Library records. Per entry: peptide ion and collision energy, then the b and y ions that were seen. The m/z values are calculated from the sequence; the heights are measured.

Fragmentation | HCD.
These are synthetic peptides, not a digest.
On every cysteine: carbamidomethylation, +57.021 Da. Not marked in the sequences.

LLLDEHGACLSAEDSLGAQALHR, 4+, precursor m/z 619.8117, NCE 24
175.1190	20	y1+
227.1754	230	b2+
312.1779	20	y2+
376.7117	20	y7++
425.2619	10	y3+
433.2538	10	y8++
476.7698	20	y9++
496.2990	20	y4+
505.2422	20	b9++
534.2833	20	y10++
598.8046	40	y11++
624.3576	30	y5+
631.6392	20	y18+++
634.3231	50	y12++
674.6534	50	y19+++
677.8391	110	y13++
695.3947	20	y6+
712.9957	130	y20+++
734.3812	30	y14++
750.6904	999	y21+++
752.4162	80	y7+
788.3851	170	y22+++
814.3965	20	y15++
878.4258	30	y17++
1009.4772	10	b9+

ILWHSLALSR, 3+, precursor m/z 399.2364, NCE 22
175.1190	20	y1+
227.1754	140	b2+
262.1510	40	y2+
319.1765	20	b5++
375.2350	90	y3+
392.2272	390	y7++
411.2371	10	b7++
446.2722	170	y4+
485.2669	999	y8++
541.8089	859	y9++
550.3137	10	b4+
559.3562	60	y5+
637.3456	30	b5+
646.3882	330	y6+
783.4471	110	y7+
821.4669	10	b7+

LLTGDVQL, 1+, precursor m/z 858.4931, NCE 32
227.1754	999	b2+
260.1605	894	y2+
328.2231	263	b3+
359.2289	200	y3+
500.2715	999	b5+
599.3399	389	b6+
632.3250	210	y6+
727.3985	326	b7+

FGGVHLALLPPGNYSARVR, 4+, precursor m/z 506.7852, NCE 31
175.1190	60	y1+
205.0972	20	b2+
251.1452	20	y6+++
306.1686	10	b6++
340.5175	40	y9+++
341.6872	30	b7++
372.8685	350	y10+++
376.2141	20	y6++
398.2292	20	b8++
461.7463	60	y8++
498.2459	70	b5+
510.2727	949	y9++
555.3179	40	y15+++
558.7991	999	y10++
588.3407	10	y16+++
607.3478	10	y17+++
611.3300	40	b6+
615.3411	70	y11++
626.3550	70	y18+++
637.3562	10	b13++
671.8831	50	y12++
682.3671	150	b7+
707.4017	80	y13++
763.9437	40	y14++
795.4512	300	b8+
908.5353	120	b9+
1019.5381	10	y9+

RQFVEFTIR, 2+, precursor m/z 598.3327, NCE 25
175.1190	999	y1+
285.1670	80	b2+
288.2030	60	y2+
454.7349	120	b7++
531.3038	140	b4+
536.3191	709	y4+
660.3464	819	b5+
764.4301	80	y6+
807.4148	150	b6+
908.4625	290	b7+
911.4985	110	y7+
1021.5466	629	b8+
1039.5571	559	y8+

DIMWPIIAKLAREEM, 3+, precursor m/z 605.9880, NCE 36
150.0583	60	y1+
229.1183	420	b2+
360.1588	70	b3+
438.7340	10	y7++
474.2526	20	y8++
530.7946	110	y9++
546.2381	10	b4+
564.2446	30	y4+
587.3367	50	y10++
626.8597	20	b11++
635.2817	90	y5+
635.8630	999	y11++
728.9027	310	y12++
748.3658	120	y6+
794.4229	170	y13++
876.4608	80	y7+
947.4979	150	y8+
1060.5819	120	y9+
1173.6660	30	y10+
1270.7188	70	y11+